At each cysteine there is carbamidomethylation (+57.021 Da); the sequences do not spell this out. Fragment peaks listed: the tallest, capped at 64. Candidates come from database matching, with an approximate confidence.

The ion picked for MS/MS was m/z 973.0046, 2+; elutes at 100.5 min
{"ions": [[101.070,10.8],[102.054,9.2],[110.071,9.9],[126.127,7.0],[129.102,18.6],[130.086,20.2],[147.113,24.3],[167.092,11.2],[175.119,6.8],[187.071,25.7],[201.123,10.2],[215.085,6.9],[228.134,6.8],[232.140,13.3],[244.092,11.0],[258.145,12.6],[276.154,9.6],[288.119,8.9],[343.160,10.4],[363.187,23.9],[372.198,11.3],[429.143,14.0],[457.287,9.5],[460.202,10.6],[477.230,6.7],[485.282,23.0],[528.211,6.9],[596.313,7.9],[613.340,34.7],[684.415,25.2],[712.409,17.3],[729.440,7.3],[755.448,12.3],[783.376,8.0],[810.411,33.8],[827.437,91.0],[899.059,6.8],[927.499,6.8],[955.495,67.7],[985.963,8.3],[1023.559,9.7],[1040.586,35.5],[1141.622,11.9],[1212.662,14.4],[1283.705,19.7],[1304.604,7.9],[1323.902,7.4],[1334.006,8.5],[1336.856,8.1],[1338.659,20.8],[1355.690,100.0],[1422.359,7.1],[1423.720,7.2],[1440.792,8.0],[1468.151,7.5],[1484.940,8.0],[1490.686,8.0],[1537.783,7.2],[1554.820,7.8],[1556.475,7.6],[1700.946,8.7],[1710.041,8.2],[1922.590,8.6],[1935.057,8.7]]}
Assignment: RSQLQVDQLTADLNSEK
Probability correct: 99%
Alternative assignments: nothing close
Modifications: none; Elemental formula: C80H137N25O31; Monoisotopic mass: 1943.9912 Da; Precursor error: +1.8 ppm; Backbone bonds with an ion: 11 of 16; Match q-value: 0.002; Taxon: Mytilus galloprovincialis; Neutral mass: 1943.995 Da
Interpreted peaks: 147.113 y1, 276.154 y2, 363.187 y3, 477.230 y4, 372.198 b3, 485.282 b4, 613.340 b5, 712.409 b6, 827.437 b7, 955.495 b8, 1355.690 b12, 129.102 y1-H2O, 130.086 y1-NH3, 258.145 y2-H2O, 460.202 y4-NH3, 596.313 b5-NH3, 810.411 b7-NH3, 1338.659 b12-NH3, 457.287 a4, 684.415 a6, 927.499 a8, 187.071 int. AD, 228.134 int. QV, 244.092 int. DQ, 288.119 int. TAD, 343.160 int. QVD, 101.070 imm Q, 102.054 imm E

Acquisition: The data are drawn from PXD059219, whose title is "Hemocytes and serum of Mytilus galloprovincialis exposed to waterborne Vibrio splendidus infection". Taxon: Mytilus galloprovincialis. Proteins were subjected to digestion with trypsin. Spectra were acquired on LTQ Orbitrap Elite.